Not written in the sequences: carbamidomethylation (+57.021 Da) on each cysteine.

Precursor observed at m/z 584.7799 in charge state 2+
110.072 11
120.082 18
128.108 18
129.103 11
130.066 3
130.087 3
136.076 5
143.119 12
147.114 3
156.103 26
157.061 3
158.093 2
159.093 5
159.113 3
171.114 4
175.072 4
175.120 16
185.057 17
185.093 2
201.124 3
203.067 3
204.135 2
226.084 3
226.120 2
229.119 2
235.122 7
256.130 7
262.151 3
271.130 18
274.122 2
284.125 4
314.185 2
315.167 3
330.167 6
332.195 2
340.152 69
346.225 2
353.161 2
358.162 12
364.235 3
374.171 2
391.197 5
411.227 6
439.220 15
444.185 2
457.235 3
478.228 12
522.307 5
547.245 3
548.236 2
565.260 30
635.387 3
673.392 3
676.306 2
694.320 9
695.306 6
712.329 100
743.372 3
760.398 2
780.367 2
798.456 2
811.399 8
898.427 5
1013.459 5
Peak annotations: 175.12: y1, 391.20: y3, 478.23: y4, 565.26: y5, 712.33: y6, 811.40: y7, 898.43: y8, 1013.46: y9, 156.10: b1, 271.13: b2, 358.16: b3, 457.24: b4, 158.09: y1-NH3, 374.17: y3-NH3, 547.25: y5-H2O, 548.24: y5-NH3, 694.32: y6-H2O, 695.31: y6-NH3, 340.15: b3-H2O, 439.22: b4-H2O, 128.11: a1, 330.17: a3, 157.06: internal SS-H2O, 175.07: internal SS, 185.06: internal DS-H2O, 203.07: internal DS, 120.08: immonium F
Top hit: (ac)-LDSVFSSSER
Assignment confidence: very strong
Modified residues: acetylation on the N-terminus | Explained intensity: 75% | From protein: Vitamin K-dependent protein C (PROC, P04070) | Neutral mass: 1167.545 Da | Order taken from the database: S8-E9

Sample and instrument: The specimen is from Homo sapiens. Fragmentation mode: HCD.